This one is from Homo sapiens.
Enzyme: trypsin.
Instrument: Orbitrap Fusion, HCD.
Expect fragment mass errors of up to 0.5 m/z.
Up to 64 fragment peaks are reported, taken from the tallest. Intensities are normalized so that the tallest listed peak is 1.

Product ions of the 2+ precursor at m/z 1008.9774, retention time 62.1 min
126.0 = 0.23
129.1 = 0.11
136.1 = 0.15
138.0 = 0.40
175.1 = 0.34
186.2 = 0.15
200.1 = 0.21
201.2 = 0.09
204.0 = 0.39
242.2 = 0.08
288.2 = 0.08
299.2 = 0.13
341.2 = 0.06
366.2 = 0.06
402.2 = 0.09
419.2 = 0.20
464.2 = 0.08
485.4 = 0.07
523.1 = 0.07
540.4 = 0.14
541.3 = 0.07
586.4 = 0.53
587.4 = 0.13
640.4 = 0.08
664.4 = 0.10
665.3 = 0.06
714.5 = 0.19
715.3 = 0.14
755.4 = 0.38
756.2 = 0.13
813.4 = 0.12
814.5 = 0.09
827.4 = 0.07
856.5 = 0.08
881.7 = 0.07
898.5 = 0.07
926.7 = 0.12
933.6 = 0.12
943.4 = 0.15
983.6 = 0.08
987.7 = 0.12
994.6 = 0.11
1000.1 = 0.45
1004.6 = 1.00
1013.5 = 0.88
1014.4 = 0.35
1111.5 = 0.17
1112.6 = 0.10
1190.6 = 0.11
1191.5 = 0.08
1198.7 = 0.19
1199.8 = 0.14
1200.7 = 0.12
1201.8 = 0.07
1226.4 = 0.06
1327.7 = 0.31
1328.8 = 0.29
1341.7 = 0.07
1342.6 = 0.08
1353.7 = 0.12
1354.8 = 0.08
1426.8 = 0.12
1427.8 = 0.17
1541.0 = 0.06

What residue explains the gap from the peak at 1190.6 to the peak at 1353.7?
Here the gap is 163.1, a match for tyrosine (Y) with its residue mass of 163.1.

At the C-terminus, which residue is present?
Arginine, R.

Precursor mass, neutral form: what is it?
(m/z − 1.00728) × 2 = 2015.940 Da.

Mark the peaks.
288.2 -> y2, 419.2 -> y3, 933.6 -> y8, 1004.6 -> y9, 1190.6 -> y11, 1353.7 -> y12, 755.4 -> y13²⁺, 664.4 -> b6, 827.4 -> b7, 898.5 -> b8, 1013.5 -> b9, 1341.7 -> b13, 402.2 -> y3-NH3, 175.1 -> y1 or b2, 1000.1 -> p-H2O²⁺, 136.1 -> Imm-Y, 1014.4 -> b9 isotope, 1191.5 -> y11 isotope, 1354.8 -> y12 isotope

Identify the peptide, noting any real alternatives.
SSAFDRYADAGTVQEMLR [confident]

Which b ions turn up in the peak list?
b6, b7, b8, b9 and b13.

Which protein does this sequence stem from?
Conserved oligomeric Golgi complex subunit 1 (COG1, Q8WTW3), residues 554 to 571.

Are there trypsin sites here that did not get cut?
1, namely after R6.

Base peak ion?
m/z 1004.6 is assigned as y9, that is, the last 9 residues (AGTVQEMLR), charge 1+.